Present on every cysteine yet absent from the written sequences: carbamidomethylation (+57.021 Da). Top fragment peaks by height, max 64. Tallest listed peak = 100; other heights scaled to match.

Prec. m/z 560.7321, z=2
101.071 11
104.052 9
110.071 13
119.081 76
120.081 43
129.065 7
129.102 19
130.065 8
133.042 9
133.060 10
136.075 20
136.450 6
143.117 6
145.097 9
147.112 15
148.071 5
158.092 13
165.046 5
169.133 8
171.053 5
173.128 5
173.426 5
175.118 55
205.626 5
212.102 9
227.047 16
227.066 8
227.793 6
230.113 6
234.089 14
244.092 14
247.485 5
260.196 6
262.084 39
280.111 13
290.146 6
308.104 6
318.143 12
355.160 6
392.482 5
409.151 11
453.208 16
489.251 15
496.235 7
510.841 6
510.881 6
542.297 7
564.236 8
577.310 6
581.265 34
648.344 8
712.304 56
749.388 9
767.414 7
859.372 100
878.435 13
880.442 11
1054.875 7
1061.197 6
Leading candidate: TCFMQYDR
Confidence: very strong, 99%
PTMs: only the fixed ones | Precursor mass error: +1.7 ppm | Share of listed intensity explained: 53% | Protein match: Sorcin-like isoform X1 (LOC116305206, A0A6P8IVC6) | Location: 99-106 | Precursor neutral mass: 1119.450 Da | Order not fixed by the main ion series: T1-C2
Assigned peaks:
101.071 11 immonium Q
104.052 9 immonium M
110.071 13 ?
119.081 76 ?
120.081 43 immonium F
129.065 7 ?
129.102 19 ?
130.065 8 ?
133.042 9 immonium C(cam)
133.060 10 ?
136.075 20 immonium Y
136.450 6 ?
143.117 6 ?
145.097 9 ?
147.112 15 ?
148.071 5 ?
158.092 13 y1-NH3
165.046 5 ?
169.133 8 ?
171.053 5 ?
173.128 5 ?
173.426 5 ?
175.118 55 y1
205.626 5 ?
212.102 9 ?
227.047 16 ?
227.066 8 ?
227.793 6 ?
230.113 6 ?
234.089 14 a2
244.092 14 ?
247.485 5 ?
260.196 6 ?
262.084 39 b2
280.111 13 int. CF-CO
290.146 6 y2
308.104 6 int. CF
318.143 12 ?
355.160 6 ?
392.482 5 ?
409.151 11 b3
453.208 16 y3
489.251 15 ?
496.235 7 ?
510.841 6 ?
510.881 6 ?
542.297 7 ?
564.236 8 y4-NH3
577.310 6 ?
581.265 34 y4
648.344 8 ?
712.304 56 y5
749.388 9 ?
767.414 7 ?
859.372 100 y6
878.435 13 ?
880.442 11 ?
1054.875 7 ?
1061.197 6 ?

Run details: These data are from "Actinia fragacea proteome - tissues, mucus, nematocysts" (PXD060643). Sample origin: Actinia fragacea. Recorded for this sample: extract: SDT buffer protein extract, trypsin digest. Digestion protease: trypsin. The peptides were measured on Q Exactive HF.